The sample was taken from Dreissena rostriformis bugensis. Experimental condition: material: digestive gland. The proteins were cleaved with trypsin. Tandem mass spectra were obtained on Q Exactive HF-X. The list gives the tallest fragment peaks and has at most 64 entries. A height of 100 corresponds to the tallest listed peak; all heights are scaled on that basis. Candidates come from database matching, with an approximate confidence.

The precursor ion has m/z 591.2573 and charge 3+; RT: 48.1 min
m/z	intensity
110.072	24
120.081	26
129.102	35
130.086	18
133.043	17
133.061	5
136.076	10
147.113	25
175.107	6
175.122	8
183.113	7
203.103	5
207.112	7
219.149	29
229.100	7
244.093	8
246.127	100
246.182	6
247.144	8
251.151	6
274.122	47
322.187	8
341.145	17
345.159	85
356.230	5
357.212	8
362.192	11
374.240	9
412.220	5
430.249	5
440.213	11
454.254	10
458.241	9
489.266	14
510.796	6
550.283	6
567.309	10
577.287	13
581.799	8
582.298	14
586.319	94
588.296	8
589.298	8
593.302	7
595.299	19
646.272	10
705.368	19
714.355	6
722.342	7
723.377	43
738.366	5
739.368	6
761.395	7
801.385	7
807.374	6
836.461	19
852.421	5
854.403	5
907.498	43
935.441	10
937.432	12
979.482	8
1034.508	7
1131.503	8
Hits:
1. FVAYC(cam)SDQAH(ox)SSVER 0.25
2. something unlisted 0.75
Annotated peaks: H immonium = 110.072, F immonium = 120.081, C(cam) immonium = 133.043, Y immonium = 136.076, y1 = 175.122, a2 = 219.149, b2 = 247.144, y5 = 577.287, y11²⁺ = 646.272, y7 = 801.385, y10 = 1131.503